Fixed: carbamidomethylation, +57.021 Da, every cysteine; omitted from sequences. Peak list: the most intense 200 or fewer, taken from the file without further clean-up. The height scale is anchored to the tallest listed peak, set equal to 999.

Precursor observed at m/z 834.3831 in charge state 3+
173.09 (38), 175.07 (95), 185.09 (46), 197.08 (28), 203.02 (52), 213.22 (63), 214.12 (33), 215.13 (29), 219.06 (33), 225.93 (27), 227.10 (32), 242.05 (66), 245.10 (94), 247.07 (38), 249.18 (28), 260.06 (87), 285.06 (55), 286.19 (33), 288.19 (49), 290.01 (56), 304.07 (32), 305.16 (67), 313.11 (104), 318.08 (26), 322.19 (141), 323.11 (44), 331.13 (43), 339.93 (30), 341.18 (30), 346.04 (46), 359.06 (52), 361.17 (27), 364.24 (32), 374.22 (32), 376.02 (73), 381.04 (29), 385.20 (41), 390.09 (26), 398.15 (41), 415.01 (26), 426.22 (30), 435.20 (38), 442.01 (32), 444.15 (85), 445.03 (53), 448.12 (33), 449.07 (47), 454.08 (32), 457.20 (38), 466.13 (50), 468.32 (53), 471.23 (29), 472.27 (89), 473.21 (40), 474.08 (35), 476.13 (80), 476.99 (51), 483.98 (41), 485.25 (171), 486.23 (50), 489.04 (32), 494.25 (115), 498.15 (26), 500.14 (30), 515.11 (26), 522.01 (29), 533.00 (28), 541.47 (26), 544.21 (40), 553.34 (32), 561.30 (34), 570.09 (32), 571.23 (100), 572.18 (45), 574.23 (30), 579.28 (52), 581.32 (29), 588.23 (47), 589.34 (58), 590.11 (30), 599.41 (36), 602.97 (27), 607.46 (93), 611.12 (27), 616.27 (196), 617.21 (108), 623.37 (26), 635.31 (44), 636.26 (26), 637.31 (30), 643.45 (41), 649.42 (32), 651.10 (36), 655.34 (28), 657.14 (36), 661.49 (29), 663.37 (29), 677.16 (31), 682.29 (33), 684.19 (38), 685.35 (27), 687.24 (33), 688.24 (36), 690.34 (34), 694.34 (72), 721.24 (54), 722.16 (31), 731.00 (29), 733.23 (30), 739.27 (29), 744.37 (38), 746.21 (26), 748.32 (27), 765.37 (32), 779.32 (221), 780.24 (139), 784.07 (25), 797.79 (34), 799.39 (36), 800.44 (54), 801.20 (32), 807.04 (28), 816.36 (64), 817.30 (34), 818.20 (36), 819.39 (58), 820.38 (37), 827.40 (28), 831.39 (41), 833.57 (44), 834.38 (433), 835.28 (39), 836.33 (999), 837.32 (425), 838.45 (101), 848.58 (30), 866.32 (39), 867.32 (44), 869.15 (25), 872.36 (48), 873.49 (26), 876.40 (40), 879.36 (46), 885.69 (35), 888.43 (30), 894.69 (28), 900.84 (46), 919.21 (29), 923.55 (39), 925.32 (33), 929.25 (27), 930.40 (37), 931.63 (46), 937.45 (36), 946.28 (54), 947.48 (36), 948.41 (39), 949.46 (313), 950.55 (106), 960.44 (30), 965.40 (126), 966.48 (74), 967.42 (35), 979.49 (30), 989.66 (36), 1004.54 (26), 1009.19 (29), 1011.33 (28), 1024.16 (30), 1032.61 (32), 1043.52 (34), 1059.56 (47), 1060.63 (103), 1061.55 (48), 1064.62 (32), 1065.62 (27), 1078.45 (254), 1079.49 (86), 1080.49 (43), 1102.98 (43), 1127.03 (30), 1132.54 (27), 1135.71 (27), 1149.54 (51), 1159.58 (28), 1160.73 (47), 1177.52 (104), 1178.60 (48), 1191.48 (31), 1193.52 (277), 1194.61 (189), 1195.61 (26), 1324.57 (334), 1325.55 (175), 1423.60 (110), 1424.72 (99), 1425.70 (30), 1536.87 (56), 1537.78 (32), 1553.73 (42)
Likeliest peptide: GDSAYLSGDVLVMDELGYMYFR (confident)
Chemical formula: C112H165N25O36S2
Calculated mass: 2500.1290 Da
Precursor mass error: -0.6 ppm
Explained intensity: 33%
Backbone bonds with an ion: 16 of 21
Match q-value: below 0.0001
Protein: Long-chain fatty acid transport protein 1 (SLC27A1, Q6PCB7)
Observed mass: 2500.127 Da
Peak assignments: 1324.57 y10; 949.46 y7; 1193.52 y9; 1078.45 y8 or b11; 779.32 y5; 616.27 y4; 1194.61 y9 iso1; 1325.55 y10 iso1; 485.25 y3; 322.19 y2; 780.24 y5 iso1; 965.40 b10; 494.25 b5; 1423.60 y11 or b14; 950.55 y7 iso1; 1177.52 b12; 313.11 b4-H2O; 175.07 y1; 260.06 b3; 476.13 b5-H2O; 966.48 b10 iso1; 694.34 b7; 305.16 y2-NH3; 242.05 b3-H2O; 589.34 b12^2; 579.28 a6; 486.23 y3 iso1; 1178.60 b12 iso1; 331.13 b4; 876.40 y14^2; 866.32 b9; 173.09 b2; 937.45 a10; 1159.58 b12-H2O; 1004.54 y17^2

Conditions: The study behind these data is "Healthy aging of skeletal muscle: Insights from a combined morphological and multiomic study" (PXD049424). Sample organism: Homo sapiens. Experimental condition: material: skeletal muscle biopsy; clinical group: healthy (no neuromuscular disorder); extract: whole tissue protein lysate, tryptic digest. Proteolytic enzyme: trypsin. MS2 spectra: HCD, acquired on Orbitrap Fusion Lumos. Fragment tolerance: 0.5 m/z.